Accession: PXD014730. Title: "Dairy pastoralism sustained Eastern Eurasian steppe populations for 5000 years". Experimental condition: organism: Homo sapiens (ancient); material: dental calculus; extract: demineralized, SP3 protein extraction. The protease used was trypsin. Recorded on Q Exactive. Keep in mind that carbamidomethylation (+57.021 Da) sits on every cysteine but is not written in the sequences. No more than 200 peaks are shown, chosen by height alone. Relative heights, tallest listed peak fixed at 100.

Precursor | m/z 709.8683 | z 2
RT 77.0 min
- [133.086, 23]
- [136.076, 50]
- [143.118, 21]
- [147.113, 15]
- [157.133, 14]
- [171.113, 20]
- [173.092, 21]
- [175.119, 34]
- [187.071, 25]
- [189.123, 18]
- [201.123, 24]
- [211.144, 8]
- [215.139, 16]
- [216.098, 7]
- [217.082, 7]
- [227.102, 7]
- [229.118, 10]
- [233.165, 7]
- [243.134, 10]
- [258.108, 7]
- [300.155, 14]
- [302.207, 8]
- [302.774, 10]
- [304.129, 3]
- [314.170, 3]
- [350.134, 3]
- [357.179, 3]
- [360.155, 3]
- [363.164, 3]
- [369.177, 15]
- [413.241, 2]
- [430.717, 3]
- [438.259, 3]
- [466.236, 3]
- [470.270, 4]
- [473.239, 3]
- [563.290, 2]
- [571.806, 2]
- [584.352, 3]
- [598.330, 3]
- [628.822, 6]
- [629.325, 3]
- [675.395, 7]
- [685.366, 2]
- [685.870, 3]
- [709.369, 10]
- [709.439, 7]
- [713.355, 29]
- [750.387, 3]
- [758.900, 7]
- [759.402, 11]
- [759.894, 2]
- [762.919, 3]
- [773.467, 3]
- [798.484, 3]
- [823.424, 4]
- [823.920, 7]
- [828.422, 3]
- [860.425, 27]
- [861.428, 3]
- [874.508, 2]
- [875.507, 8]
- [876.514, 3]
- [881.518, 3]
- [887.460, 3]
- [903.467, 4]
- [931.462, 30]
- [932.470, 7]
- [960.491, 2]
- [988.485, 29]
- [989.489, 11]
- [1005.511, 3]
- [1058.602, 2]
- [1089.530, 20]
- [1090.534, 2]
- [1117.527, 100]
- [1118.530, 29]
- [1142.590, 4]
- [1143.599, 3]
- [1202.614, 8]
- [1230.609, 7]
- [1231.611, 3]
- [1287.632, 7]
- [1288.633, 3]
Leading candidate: ARLEAGDFAGELGL (confident, 99%)
Modified residues: none
Elemental formula: C62H99N17O21
Calculated monoisotopic mass: 1417.7201 Da
Precursor error: +1.3 ppm
Cleavages seen: 9 of 13
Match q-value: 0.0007
Annotated peaks:
171.113 y_2-H2O+
189.123 y_2+
258.108 int EAG
300.155 int GEL
302.207 y_3+
314.170 int LEA
357.179 b_7++
413.241 y_4-H2O+
430.717 b_8++
466.236 b_9++
470.270 b_4+
598.330 b_6+
685.366 a_7+
713.355 b_7+
860.425 b_8+
861.428 b_8+ 13C
903.467 a_9+
931.462 b_9+
932.470 b_9+ 13C
960.491 a_10+
988.485 b_10+
989.489 b_10+ 13C
1089.530 a_11+
1090.534 a_11+ 13C
1117.527 b_11+
1118.530 b_11+ 13C
1202.614 a_12+
1230.609 b_12+
1231.611 b_12+ 13C
1287.632 b_13+
1288.633 b_13+ 13C